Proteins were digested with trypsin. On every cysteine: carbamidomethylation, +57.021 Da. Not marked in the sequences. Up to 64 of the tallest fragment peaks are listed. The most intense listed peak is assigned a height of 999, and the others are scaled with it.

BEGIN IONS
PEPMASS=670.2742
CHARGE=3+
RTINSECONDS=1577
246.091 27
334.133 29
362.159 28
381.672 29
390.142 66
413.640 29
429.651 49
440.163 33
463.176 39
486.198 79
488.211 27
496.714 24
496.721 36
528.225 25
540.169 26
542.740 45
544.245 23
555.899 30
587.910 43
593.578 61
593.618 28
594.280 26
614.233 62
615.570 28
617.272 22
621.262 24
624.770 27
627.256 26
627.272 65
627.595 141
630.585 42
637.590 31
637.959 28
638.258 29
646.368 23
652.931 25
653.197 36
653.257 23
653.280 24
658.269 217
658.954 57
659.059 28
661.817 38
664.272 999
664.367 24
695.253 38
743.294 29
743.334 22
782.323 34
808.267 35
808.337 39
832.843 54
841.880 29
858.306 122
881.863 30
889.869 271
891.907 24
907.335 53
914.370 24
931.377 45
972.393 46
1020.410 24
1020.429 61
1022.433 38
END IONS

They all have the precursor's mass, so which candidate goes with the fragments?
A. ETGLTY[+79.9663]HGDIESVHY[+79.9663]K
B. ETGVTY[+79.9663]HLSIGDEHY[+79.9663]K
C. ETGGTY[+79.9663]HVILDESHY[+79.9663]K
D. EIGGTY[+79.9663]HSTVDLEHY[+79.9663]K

ETGGTY[+79.9663]HVILDESHY[+79.9663]K, candidate C. For the b and y ions, the match counts are 2 for A, 2 for B, 11 for C and 3 for D.

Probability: 99%
Annotation: y2 = 390.14, y4 = 614.23, y6 = 858.31, y6++ = 429.65, y7++ = 486.20, y8++ = 542.74, y11++ = 782.32, y12++ = 832.84, y14++ = 889.87, y14+++ = 593.58, y15+++ = 627.26, b7++ = 413.64, b8++ = 463.18, y15-H2O++ = 931.38, b7-H2O = 808.27, b8-H2O = 907.34, b9-H2O = 1020.41, b11-H2O++ = 624.77, parent-H2O+++ = 664.27